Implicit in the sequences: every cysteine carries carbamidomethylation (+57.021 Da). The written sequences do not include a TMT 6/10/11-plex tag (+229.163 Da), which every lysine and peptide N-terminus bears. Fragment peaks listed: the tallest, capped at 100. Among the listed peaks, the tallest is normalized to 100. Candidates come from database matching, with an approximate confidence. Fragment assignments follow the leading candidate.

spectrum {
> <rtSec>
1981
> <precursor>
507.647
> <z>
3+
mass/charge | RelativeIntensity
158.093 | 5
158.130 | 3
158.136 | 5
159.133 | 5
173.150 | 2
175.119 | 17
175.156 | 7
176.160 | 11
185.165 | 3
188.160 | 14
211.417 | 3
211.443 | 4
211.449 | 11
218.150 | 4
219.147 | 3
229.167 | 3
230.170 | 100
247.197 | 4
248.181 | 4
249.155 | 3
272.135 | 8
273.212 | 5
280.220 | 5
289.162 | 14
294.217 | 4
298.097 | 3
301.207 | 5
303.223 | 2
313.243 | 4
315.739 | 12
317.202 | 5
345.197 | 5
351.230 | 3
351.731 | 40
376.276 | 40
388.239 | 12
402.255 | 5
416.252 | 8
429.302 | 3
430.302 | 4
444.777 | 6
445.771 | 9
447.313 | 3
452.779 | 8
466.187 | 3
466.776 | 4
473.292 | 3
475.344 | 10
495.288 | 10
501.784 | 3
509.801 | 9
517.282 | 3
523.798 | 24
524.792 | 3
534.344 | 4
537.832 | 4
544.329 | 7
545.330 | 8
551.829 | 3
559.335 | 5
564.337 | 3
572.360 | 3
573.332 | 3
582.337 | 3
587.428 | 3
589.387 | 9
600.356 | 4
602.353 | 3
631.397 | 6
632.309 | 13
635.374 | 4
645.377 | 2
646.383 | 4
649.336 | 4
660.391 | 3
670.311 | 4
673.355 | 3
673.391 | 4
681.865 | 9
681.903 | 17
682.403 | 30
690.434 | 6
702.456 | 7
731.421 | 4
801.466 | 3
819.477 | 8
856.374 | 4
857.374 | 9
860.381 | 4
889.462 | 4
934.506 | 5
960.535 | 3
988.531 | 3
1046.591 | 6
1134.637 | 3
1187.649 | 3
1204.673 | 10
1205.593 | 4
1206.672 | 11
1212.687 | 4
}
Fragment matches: 376.276 is y1 +K; 475.344 is y2 +V; 589.387 is y3 +N; 690.434 is y4 +T; 819.477 is y5 +E; 934.506 is y6 +D; 587.428 is b1 +K; 294.217 is b1(2+); 702.456 is b2 +D; 351.731 is b2(2+); 416.252 is b3(2+) +E; 466.776 is b4(2+) +T; 1046.591 is b5 +N; 523.798 is b5(2+); 573.332 is b6(2+) +V; 572.360 is y3-17; 801.466 is y5-18; 230.170 is tag ion
Call: KDETNVK [near certain]
Modifications: only the fixed ones | Cleavages seen: 6 of 6 | Protein match: Heterogeneous nuclear ribonucleoproteins C1/C2 (Hnrnpc, Q9Z204) | Organism: Mus musculus | Residues whose order the peaks leave open: none

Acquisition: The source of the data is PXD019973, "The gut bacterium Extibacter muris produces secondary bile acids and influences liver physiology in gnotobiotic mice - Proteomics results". In terms of species, the sample is from Mus musculus. Sample details: material: liver. Digested with trypsin. Source instrument: Q Exactive HF.